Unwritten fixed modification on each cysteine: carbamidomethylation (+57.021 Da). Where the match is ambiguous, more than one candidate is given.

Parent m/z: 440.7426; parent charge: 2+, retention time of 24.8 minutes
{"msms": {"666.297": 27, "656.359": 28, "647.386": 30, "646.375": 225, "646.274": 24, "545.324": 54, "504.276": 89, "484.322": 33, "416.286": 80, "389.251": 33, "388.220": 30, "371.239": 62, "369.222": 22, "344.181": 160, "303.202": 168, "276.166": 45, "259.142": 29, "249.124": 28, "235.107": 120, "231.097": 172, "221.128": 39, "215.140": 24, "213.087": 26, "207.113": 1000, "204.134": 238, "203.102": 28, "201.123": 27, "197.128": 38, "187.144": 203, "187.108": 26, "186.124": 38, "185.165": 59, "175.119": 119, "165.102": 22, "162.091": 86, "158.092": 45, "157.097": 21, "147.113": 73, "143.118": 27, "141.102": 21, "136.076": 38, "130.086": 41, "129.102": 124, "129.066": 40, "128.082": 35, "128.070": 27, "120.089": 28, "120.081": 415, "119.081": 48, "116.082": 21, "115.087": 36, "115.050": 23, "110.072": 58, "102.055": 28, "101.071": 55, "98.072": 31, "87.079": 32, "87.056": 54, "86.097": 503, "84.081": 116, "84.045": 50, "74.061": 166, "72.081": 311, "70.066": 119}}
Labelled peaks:
72.081,immonium V
74.061,immonium T
84.045,immonium E-H2O
84.081,immonium K-NH3
86.097,immonium L/I
102.055,immonium E
120.081,immonium F
129.102,y1-H2O+
130.086,y1-NH3+
147.113,y1+
157.097,int(VG)
186.124,y2-H2O+
187.108,y2-NH3+
203.102,int(TE-CO)
204.134,y2+
207.113,a2+
213.087,int(TE-H2O)
221.128,int(FT-CO)
231.097,int(TE)
235.107,b2+
249.124,int(FT)
303.202,y3+
344.181,int(TEL)
388.220,y7-H2O++
416.286,y4+
545.324,y5+
646.375,y6+
Peptide call: SFTELVGK
How sure: 0.99
Modified residues: none
Matched intensity: 71%
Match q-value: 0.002
Source protein: Cysteine synthase (cysK, E6MGQ2)
Residues: 7-14
Species: Pseudoramibacter alactolyticus
Observed mass: 879.471 Da
Order not fixed by the main ion series: S1-F2

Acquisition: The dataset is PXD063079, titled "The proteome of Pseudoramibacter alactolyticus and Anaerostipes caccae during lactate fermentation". Species in the dataset: Anaerostipes caccae and Pseudoramibacter alactolyticus. The sample: material: cells; time: mid-exponential phase. The proteins were cleaved with trypsin. How were the spectra acquired? On Q Exactive, using HCD.